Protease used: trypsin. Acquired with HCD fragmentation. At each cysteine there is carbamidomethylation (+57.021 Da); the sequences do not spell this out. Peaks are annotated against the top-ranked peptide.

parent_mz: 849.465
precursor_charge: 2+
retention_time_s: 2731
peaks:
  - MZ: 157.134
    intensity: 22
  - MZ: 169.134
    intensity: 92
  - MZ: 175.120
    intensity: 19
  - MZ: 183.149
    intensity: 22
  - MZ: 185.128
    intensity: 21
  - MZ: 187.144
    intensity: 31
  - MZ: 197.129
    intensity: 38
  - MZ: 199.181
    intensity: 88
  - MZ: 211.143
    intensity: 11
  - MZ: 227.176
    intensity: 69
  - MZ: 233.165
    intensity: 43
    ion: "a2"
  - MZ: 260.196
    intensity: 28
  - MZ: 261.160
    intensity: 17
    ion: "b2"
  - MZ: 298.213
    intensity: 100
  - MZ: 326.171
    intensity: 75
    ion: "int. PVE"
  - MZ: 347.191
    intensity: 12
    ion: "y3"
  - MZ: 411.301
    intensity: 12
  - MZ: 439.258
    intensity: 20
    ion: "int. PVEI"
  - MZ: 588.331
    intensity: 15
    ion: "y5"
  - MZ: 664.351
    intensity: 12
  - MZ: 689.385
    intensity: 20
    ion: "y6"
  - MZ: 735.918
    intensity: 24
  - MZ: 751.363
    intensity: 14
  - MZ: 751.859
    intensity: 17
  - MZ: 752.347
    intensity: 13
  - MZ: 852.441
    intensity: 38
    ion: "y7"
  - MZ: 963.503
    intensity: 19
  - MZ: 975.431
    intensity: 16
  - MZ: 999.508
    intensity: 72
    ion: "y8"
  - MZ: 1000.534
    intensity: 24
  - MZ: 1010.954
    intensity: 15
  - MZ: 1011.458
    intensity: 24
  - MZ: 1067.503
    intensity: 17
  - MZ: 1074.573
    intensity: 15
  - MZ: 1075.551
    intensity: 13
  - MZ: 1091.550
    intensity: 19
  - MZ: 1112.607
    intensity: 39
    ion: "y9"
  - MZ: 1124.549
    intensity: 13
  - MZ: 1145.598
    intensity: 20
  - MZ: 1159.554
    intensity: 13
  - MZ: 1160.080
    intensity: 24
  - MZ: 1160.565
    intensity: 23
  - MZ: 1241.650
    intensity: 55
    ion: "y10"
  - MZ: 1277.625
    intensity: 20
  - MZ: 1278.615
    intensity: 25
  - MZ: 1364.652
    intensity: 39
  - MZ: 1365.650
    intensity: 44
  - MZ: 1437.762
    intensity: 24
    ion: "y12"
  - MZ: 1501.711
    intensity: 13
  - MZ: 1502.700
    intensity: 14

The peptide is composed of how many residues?
The peptide is 14 residues long.

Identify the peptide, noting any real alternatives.
LFPVEIFYTLQAEK (confidence 0.99)
Likely also present: LIALLANGEFHSGEQLGETLGMSR, 3+, precursor 848.44. Ions: 175.120 is y1 | 227.176 is b2 | 298.213 is b3 | 1091.550 is y10 | 1364.652 is y13 | 1501.711 is y14